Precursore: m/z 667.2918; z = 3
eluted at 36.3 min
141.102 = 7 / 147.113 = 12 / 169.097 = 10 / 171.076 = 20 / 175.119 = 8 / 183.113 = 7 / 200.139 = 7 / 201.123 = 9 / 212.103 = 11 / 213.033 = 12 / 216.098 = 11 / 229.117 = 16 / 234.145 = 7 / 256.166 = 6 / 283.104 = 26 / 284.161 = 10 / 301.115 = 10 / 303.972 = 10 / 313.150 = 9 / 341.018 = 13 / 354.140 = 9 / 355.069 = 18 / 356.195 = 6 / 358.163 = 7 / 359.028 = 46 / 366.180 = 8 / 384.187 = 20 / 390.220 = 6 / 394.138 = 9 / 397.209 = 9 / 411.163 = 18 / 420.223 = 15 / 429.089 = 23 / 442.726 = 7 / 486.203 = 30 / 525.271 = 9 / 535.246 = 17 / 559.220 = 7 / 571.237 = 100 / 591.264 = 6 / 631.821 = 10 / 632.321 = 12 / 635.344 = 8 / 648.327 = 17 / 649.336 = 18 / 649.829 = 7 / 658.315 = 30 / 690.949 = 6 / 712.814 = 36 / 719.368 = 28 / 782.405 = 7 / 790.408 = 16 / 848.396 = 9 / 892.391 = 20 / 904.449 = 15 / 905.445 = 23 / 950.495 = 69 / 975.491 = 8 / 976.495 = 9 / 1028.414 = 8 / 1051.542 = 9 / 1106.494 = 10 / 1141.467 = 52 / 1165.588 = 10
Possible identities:
  EGNAGFP(+15.99)GIP(+15.99)GP(+15.99)P(+15.99)GHSC(+57.02)ER - 35%
Measured neutral mass: 1998.854 Da
Fragment assignments: 175.119: y(1), 486.203: y(8)++, 1028.414: y(9), 1141.467: y(10), 571.237: y(10)++, 712.814: y(13)++, 301.115: b(3), 283.104: b(3)-H2O, 354.140: b(4)-H2O, 411.163: b(5)-H2O, 559.220: b(6)-NH3, 284.161: internal P(+15.99)GI, 397.209: internal P(+15.99)GIP(+15.99)

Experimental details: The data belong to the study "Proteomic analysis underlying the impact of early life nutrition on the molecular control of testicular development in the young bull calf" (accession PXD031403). Origin (species): Bos taurus. Sample details: material: testes parenchyma. Peptides were generated by digestion with trypsin. Spectra were recorded on Q Exactive using HCD fragmentation.